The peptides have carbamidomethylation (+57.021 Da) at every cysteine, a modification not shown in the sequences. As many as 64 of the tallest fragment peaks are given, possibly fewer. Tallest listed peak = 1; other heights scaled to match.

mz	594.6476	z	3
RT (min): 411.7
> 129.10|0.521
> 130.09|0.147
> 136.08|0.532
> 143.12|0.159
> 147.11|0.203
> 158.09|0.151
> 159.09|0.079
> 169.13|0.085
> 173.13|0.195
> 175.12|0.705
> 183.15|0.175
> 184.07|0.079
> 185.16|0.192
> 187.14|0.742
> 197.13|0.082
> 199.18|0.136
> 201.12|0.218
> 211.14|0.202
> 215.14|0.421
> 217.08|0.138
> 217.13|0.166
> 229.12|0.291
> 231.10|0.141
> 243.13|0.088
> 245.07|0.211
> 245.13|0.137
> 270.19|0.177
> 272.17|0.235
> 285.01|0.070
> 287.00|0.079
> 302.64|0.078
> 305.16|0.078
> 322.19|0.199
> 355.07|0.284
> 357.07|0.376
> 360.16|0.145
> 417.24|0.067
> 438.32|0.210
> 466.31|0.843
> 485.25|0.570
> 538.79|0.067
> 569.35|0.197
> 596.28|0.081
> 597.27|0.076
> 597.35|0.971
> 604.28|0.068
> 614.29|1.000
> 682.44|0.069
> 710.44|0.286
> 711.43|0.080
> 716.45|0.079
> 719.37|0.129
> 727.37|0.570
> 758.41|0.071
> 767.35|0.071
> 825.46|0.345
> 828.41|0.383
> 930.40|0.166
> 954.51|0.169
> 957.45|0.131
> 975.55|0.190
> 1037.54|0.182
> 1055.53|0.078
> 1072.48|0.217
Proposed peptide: RLPVMLDETIEYFR, probability 0.99
Elemental formula: C81H128N20O23S | Theoretical neutral mass: 1780.9182 Da | Precursor error: +1.6 ppm | Explained intensity: 75% | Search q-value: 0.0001 | Order not fixed by the main ion series: R1-L2, P3-V4
Peak identities: 175.12 y_1, 322.19 y_2, 485.25 y_3, 243.13 y_3^2, 614.29 y_4, 727.37 y_5, 828.41 y_6, 957.45 y_7, 1072.48 y_8, 270.19 b_2, 466.31 b_4, 597.35 b_5, 710.44 b_6, 825.46 b_7, 954.51 b_8, 1055.53 b_9, 158.09 y_1-NH3, 305.16 y_2-NH3, 596.28 y_4-H2O, 597.27 y_4-NH3, 1037.54 b_9-H2O, 438.32 a_4, 569.35 a_5, 682.44 a_6, 169.13 int(PV-CO), 183.15 int(LP-CO), 187.14 int(TI-CO), 197.13 int(PV), 201.12 int(LD-CO), 211.14 int(LP), 215.14 int(TI), 217.08 int(DE-CO), 217.13 int(ML-CO), 229.12 int(LD), 231.10 int(ET), 245.07 int(DE), 245.13 int(ML), 360.16 int(MLD), 136.08 imm. Y

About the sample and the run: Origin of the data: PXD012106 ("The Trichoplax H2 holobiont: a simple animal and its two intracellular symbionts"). The origin of the sample is Trichoplax sp. H2. Metaproteomics of whole Trichoplax H2 animals hosting two intracellular bacterial symbionts. Pooled samples of 10 or 30 individuals were analysed to characterise symbiont physiology. No experimental contrast between conditions is designed. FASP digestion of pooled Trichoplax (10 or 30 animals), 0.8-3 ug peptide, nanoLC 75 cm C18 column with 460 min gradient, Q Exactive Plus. Experimental condition: material: whole animals. The proteins were cleaved with trypsin. Fragmentation method: HCD.